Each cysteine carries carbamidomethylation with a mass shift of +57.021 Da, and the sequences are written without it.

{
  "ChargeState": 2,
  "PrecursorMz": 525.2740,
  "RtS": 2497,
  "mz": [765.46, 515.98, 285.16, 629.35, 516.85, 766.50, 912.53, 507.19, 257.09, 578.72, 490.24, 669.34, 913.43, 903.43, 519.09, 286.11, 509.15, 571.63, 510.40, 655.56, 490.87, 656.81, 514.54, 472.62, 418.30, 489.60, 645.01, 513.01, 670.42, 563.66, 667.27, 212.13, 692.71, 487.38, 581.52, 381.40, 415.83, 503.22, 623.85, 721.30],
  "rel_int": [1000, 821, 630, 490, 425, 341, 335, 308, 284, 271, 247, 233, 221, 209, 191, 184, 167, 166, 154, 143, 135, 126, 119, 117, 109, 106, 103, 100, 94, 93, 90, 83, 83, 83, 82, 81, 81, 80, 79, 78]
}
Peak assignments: y7 at 765.46 | y8 at 912.53 | b2 at 285.16 | b6 at 669.34 | b8 at 903.43 | a2 at 257.09 | parent-H2O++ at 515.98 | b6 isotope at 670.42 | y7 isotope at 766.50 | y8 isotope at 913.43
Best match: HFGEVVYAK - 99%
PTMs: none
Elemental formula: C50H72N12O13
Theoretical neutral mass: 1048.5342 Da
Precursor error: -0.7 ppm
Matched intensity: 48%
Bonds covered: 4 of 8
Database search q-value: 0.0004

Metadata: Taxonomy: Eubacterium limosum. Conditions of this sample: strain: ATCC 8486; material: cells; medium: defined medium with 50 mM proline betaine; treatment: growth substrate proline betaine. The protein sample was treated with trypsin for digestion. Mass spectrometer: Orbitrap Fusion. MS2 resolution: low (0.5 m/z tolerance).